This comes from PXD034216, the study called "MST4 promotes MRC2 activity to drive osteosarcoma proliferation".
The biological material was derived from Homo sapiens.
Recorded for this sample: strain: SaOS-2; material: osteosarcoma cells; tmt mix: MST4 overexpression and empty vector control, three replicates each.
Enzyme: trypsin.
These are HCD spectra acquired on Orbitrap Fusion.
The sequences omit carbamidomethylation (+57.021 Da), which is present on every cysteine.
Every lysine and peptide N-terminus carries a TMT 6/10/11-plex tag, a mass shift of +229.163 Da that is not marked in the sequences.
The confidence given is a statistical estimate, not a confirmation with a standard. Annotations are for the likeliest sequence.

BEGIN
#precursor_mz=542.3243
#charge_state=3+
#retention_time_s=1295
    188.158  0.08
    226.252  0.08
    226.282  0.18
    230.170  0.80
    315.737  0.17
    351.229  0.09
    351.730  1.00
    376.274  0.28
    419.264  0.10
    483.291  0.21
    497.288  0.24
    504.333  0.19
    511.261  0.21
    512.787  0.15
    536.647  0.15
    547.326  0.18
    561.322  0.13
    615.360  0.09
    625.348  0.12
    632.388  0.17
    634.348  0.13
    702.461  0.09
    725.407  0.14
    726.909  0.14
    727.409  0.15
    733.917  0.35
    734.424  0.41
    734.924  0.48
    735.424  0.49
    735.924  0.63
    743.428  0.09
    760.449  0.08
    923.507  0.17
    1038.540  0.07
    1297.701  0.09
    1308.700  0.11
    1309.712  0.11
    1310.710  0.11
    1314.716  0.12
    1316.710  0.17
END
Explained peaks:
ion	m/z
y1	376.274
y2	504.333
y3	632.388
y4	760.449
y5	923.507
y6	1038.540
b2	702.461
b2^2+	351.730
b4^2+	497.288
b5^2+	561.322
b6^2+	625.348
y3-NH3	615.360
y4-NH3	743.428
y6-NH3^2+	511.261
precursor-NH3^3+	536.647
whole tag	230.170
Best candidate: KDYQQQK
Chance of being right: 0.99
Alternatives: none close
Calculated mass: 1623.9553 Da | Mass error: -2.6 ppm | Protein match: Nuclear pore complex protein Nup88 (NUP88, Q99567) | Location: 686-692 | Neutral mass: 1623.951 Da